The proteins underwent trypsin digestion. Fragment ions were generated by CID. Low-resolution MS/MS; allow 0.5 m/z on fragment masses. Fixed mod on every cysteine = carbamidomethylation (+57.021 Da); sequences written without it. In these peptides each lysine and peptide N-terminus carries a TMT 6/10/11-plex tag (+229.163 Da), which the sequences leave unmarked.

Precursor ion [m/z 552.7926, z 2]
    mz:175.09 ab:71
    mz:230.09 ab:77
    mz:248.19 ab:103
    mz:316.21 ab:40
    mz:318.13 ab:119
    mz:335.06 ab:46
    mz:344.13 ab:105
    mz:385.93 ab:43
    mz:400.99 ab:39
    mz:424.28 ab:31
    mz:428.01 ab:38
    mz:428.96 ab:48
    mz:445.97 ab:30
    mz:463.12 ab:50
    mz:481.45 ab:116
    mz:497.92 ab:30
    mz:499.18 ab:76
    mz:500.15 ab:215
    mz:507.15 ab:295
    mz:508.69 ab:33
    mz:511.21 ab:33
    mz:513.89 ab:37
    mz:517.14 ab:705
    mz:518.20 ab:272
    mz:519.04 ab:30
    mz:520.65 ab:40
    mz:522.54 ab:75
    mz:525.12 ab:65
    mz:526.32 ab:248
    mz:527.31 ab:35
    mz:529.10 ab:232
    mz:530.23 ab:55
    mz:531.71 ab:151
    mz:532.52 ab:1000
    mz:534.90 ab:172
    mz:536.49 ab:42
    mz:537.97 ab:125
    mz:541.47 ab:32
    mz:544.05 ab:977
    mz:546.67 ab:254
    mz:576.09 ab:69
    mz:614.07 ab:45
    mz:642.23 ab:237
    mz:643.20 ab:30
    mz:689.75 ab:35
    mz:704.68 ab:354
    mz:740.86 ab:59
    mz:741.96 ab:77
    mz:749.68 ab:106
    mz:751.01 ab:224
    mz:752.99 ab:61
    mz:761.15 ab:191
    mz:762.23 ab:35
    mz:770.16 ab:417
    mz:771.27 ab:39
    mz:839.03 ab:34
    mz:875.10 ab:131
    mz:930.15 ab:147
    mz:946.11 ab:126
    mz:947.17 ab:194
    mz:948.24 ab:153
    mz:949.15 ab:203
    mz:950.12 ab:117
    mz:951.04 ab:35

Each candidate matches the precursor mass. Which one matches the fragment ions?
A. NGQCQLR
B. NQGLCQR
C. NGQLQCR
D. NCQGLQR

(C)
Matches among the b and y ions: 9 for A, 8 for B, 12 for C and 5 for D.

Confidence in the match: 0.99
Interpreted peaks:
precursor-H2O++	544.05
b5	770.16
b4	642.23
b3	529.10
y6	761.15
b6	930.15
b1	344.13
y1	175.09
y4	576.09
b3 isotope	530.23
y3	463.12
y2	335.06
b5 isotope	771.27
b2	400.99
y6 isotope	762.23
b3-H2O	511.21
b4 isotope	643.20
y3-NH3	445.97